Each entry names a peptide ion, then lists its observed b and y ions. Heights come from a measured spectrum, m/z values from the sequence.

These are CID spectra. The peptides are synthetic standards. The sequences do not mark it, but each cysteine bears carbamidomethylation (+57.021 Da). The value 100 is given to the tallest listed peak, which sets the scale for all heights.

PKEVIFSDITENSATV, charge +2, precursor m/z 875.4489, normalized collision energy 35
355.1976	8	b3
377.2031	2	y4
454.2660	26	b4
458.7424	3	b8^2+
491.2460	6	y5
565.8082	2	b10^2+
567.3501	75	b5
620.2886	8	y6
630.3295	4	b11^2+
687.3510	20	b12^2+
714.4185	79	b6
721.3363	32	y7
730.8670	13	b13^2+
766.3856	27	b14^2+
801.4505	48	b7
816.9094	49	b15^2+
826.9225	14	y15^2+
834.4203	23	y8
916.4775	57	b8
949.4473	7	y9
1029.5615	100	b9
1036.4794	18	y10
1130.6093	36	b10
1183.5477	40	y11
1259.6519	46	b11
1296.6318	16	y12
1373.6947	21	b12
1395.7002	2	y13
1460.7268	10	b13
1524.7428	1	y14
1531.7639	22	b14

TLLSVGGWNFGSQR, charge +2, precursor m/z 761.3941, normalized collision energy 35
303.1775	3	y2
328.2231	4	b3
390.2096	6	y3
415.2551	4	b4
447.2310	22	y4
504.7359	2	y9^2+
514.3235	7	b5
554.2701	6	y10^2+
571.3450	3	b6
594.2994	24	y5
597.7861	12	y11^2+
628.3665	3	b7
654.3282	49	y12^2+
708.3423	29	y6
710.8702	3	y13^2+
814.4457	4	b8
894.4217	15	y7
928.4887	9	b9
951.4431	29	y8
1008.4646	100	y9
1075.5571	10	b10
1107.5330	19	y10
1132.5786	3	b11
1194.5651	24	y11
1219.6106	2	b12
1307.6492	4	y12
1347.6692	3	b13

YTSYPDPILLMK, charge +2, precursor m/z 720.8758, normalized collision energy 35
265.1183	6	b2
278.1533	2	y2
352.1503	2	b3
391.2374	2	y3
463.7726	9	y8^2+
504.3214	2	y4
515.2136	7	b4
545.3043	3	y9^2+
588.8203	2	y10^2+
639.3441	2	y11^2+
714.4583	5	y6
829.4852	3	y7
926.5380	100	y8
937.4302	1	b8
1050.5143	1	b9
1089.6013	8	y9
1163.5983	2	b10
1176.6333	27	y10
1277.6810	1	y11
1294.6388	1	b11

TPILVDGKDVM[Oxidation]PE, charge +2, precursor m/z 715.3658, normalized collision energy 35
245.1132	39	y2
312.1918	6	b3
392.1486	7	y3
425.2758	9	b4
524.3442	12	b5
593.3128	9	b11^2+
639.3712	11	b6
641.8392	3	b12^2+
664.8420	3	y12^2+
734.3389	2	y6
791.3604	14	y7
824.4876	2	b8
906.3873	29	y8
939.5146	3	b9
1005.4557	25	y9
1038.5830	16	b10
1118.5398	11	y10
1185.6184	100	b11
1231.6239	2	y11

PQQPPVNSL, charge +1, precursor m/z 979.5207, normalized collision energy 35
354.1772	2	b3
451.2299	1	b4
529.2980	4	y5
626.3508	100	y6
647.3511	9	b6
754.4094	7	y7
761.3940	10	b7
848.4261	8	b8

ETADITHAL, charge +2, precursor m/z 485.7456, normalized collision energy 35
203.1390	4	y2
231.0975	2	b2
340.1979	15	y3
370.7005	10	y7^2+
384.6798	2	b7^2+
417.1616	2	b4
420.1983	46	b8^2+
421.2243	21	y8^2+
441.2456	100	y4
530.2457	3	b5
554.3297	34	y5
669.3566	10	y6
740.3937	10	y7
768.3522	1	b7
839.3893	23	b8

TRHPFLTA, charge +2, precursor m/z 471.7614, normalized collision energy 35
191.1026	20	y2
258.1561	9	b2
304.1867	6	y3
320.1717	25	b5^2+
376.7137	76	b6^2+
395.2150	34	b3
427.2376	100	b7^2+
451.2551	2	y4
492.2677	3	b4
548.3079	26	y5
639.3362	31	b5
685.3668	6	y6
752.4202	43	b6

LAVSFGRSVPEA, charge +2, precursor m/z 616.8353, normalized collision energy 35
284.1969	1	b3
316.1503	49	y3
371.2289	2	b4
415.2187	2	y4
502.2508	1	y5
507.7902	4	b10^2+
518.2973	3	b5
524.7747	6	y10^2+
560.2933	2	y11^2+
572.3115	8	b11^2+
575.3188	1	b6
715.3734	6	y7
731.4199	2	b7
818.4519	2	b8
862.4418	3	y8
917.5203	100	b9
949.4738	6	y9
1048.5422	1	y10